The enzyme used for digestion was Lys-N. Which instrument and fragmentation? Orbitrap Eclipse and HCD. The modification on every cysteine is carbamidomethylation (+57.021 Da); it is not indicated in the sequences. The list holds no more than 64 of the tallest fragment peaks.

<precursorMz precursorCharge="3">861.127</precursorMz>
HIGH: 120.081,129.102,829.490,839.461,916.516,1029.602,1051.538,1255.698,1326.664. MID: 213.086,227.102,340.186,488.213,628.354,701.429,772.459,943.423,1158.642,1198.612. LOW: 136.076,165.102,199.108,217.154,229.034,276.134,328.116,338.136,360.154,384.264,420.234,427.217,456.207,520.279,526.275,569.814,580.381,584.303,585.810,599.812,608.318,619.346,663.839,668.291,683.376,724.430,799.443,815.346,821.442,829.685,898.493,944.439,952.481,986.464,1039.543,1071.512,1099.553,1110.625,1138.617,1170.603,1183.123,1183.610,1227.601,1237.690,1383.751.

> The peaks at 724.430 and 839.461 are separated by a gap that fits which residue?
The spacing comes out at 115.031. That corresponds to aspartate (D), residue mass 115.027.

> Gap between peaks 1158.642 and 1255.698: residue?
Measured gap 97.056 versus residue mass 97.053: a match to proline (P).

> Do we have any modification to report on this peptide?
No.

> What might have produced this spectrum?
VGVKPVGSDPDFQPELSGAGSRLAVV 99%

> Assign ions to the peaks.
y2 (217.154) | y7 (701.429) | y8 (772.459) | y9 (829.490) | y10 (916.516) | y11 (1029.602) | y12 (1158.642) | y13 (1255.698) | y13²⁺ (628.354) | y14 (1383.751) | y22²⁺ (1099.553) | b4 (384.264) | b6 (580.381) | b8 (724.430) | b9 (839.461) | b9²⁺ (420.234) | b11 (1051.538) | b11²⁺ (526.275) | b12 (1198.612) | b12²⁺ (599.812) | b13 (1326.664) | b13²⁺ (663.839) | b24²⁺ (1183.123) | y13-H2O (1237.690) | y13-H2O²⁺ (619.346) | y14-H2O²⁺ (683.376) | b9-H2O (821.442) | a2 (129.102) | internal PE-CO (199.108) | internal DP (213.086) | internal PE (227.102) | internal FQ (276.134) | internal PEL (340.186) | internal PDF (360.154) | internal PELS (427.217) | internal PVGSD (456.207) | internal PDFQ (488.213) | immonium F (120.081)

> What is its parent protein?
Thioredoxin-like protein 1 (TXNL1, O43396), residues 2 to 27.